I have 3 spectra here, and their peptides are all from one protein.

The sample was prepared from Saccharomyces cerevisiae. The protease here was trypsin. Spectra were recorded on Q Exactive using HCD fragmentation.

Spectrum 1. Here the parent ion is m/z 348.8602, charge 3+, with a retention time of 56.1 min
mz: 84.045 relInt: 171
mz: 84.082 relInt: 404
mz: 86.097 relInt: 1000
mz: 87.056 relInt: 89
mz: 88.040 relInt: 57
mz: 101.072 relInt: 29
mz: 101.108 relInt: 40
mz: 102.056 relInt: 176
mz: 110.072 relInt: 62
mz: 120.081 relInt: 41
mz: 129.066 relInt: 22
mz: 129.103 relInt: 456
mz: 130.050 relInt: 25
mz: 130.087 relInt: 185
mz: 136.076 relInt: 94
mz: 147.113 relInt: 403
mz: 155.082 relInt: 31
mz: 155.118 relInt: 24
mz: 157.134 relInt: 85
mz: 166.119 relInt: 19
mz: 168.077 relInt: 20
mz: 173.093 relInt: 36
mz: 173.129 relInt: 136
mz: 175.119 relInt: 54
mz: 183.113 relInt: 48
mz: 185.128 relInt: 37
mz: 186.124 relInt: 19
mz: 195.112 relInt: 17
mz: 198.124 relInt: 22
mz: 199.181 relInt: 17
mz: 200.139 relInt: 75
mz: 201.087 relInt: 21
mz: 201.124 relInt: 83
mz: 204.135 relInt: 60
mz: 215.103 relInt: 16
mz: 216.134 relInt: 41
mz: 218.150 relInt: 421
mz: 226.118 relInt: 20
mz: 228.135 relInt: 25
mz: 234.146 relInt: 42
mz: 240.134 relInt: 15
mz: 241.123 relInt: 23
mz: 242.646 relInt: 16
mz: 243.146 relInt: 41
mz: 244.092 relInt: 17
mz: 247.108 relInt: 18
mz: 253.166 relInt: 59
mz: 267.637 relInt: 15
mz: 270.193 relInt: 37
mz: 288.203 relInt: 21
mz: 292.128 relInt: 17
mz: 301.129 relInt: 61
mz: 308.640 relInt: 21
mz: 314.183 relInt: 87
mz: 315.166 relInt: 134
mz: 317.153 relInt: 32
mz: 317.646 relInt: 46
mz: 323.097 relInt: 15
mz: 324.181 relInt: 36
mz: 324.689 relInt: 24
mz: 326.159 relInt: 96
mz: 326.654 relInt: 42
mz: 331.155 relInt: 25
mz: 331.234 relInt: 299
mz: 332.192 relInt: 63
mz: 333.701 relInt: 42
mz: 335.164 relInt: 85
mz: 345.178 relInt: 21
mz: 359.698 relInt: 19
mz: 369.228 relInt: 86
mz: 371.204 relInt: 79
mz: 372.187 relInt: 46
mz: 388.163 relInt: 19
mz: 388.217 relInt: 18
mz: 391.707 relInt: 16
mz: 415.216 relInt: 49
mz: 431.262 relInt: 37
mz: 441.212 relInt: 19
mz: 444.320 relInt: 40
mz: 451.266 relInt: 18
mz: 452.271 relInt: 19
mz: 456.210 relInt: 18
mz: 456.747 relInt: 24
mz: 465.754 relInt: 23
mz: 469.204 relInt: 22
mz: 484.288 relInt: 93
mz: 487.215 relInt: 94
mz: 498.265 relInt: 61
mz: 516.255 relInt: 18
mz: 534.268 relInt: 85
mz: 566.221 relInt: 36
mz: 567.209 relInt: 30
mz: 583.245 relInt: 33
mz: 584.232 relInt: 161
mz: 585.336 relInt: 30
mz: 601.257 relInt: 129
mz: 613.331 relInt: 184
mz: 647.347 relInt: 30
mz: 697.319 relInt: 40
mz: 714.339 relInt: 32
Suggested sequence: KNEDNLLAK, 99%
Assigned peaks: y1 (147.11) | y2 (218.15) | y3 (331.23) | y3++ (166.12) | y4 (444.32) | b2 (243.15) | b3 (372.19) | b4 (487.22) | b5 (601.26) | b5++ (301.13) | b6 (714.34) | y1-H2O (129.10) | y1-NH3 (130.09) | y2-H2O (200.14) | y2-NH3 (201.12) | b2-NH3 (226.12) | b4-H2O (469.20) | b5-H2O (583.25) | b5-NH3 (584.23) | b5-H2O++ (292.13) | b6-NH3 (697.32) | a1 (101.11) | LA-CO internal (157.13) | LA internal (185.13) | NL internal (228.14) | NE internal (244.09) | imm(E-H2O) (84.05) | imm(K-NH3) (84.08) | imm(L/I) (86.10) | imm(N) (87.06) | imm(D) (88.04) | imm(E) (102.06)

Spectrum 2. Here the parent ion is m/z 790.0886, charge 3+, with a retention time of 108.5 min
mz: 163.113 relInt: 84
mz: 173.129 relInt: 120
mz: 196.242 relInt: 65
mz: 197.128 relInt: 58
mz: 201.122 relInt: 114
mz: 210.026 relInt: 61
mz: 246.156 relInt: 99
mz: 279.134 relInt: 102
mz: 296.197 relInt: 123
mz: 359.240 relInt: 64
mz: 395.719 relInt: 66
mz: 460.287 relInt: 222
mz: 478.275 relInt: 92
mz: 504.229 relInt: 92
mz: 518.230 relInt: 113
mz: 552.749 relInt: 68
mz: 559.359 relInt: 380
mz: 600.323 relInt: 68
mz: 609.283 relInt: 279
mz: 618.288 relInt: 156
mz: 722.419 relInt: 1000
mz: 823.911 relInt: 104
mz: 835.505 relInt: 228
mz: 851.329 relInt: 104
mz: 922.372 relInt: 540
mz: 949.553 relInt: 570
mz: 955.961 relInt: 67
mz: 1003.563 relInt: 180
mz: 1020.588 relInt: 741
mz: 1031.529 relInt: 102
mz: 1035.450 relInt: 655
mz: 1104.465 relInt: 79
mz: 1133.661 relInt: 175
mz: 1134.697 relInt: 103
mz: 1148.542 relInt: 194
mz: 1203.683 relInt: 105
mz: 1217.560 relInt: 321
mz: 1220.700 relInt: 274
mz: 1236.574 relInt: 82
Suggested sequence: YNSHDAYALISLANLYVTIAR, 90%
Assigned peaks: y2 (246.16) | y3 (359.24) | y4 (460.29) | y5 (559.36) | y6 (722.42) | y7 (835.51) | y8 (949.55) | y9 (1020.59) | y10 (1133.66) | y11 (1220.70) | b7 (851.33) | b8 (922.37) | b9 (1035.45) | b9++ (518.23) | b10 (1148.54) | b11++ (618.29) | b15++ (823.91) | y9-NH3 (1003.56) | y11-NH3 (1203.68) | b11-H2O (1217.56) | b11-H2O++ (609.28) | IS-CO internal (173.13) | IS internal (201.12)

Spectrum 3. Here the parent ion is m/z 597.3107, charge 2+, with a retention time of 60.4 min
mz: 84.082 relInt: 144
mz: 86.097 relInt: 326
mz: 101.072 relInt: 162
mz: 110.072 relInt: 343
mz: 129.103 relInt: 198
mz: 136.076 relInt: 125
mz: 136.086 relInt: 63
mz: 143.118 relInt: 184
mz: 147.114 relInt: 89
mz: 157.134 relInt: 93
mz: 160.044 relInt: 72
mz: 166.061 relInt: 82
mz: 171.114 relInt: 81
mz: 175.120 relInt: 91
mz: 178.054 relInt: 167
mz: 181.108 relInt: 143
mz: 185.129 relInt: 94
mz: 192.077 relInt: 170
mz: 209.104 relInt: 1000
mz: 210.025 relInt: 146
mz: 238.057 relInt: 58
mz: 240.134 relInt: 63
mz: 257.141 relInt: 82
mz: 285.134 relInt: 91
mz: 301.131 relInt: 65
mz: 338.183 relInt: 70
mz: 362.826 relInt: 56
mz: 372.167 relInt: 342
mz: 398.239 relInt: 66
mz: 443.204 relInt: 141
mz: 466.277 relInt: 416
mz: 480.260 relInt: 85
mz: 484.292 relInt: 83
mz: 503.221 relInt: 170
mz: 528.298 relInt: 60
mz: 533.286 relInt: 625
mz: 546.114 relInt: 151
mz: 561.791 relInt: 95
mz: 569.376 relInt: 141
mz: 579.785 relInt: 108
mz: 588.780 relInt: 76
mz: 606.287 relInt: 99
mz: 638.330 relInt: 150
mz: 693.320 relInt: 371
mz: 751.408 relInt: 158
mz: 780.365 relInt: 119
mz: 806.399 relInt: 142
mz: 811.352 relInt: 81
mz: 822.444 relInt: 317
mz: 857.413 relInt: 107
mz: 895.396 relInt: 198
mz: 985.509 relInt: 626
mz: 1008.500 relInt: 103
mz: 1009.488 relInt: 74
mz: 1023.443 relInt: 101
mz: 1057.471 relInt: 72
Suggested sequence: AHYALGDYRK, 99%
Assigned peaks: y1 (147.11) | y3 (466.28) | y5 (638.33) | y6 (751.41) | y7 (822.44) | y8 (985.51) | y9++ (561.79) | b2 (209.10) | b3 (372.17) | b4 (443.20) | y1-H2O (129.10) | a2 (181.11) | LG-CO internal (143.12) | AL-CO internal (157.13) | LG internal (171.11) | AL internal (185.13) | HY internal (301.13) | imm(K-NH3) (84.08) | imm(L/I) (86.10) | imm(H) (110.07) | imm(Y) (136.08)

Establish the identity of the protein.
RNA polymerase-associated protein CTR9 (CTR9, P89105).

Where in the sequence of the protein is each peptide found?
AHYALGDYRK (347-356), KNEDNLLAK (367-375), YNSHDAYALISLANLYVTIAR (642-662).

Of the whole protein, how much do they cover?
Sequence coverage is 4% (40 of 1077 residues).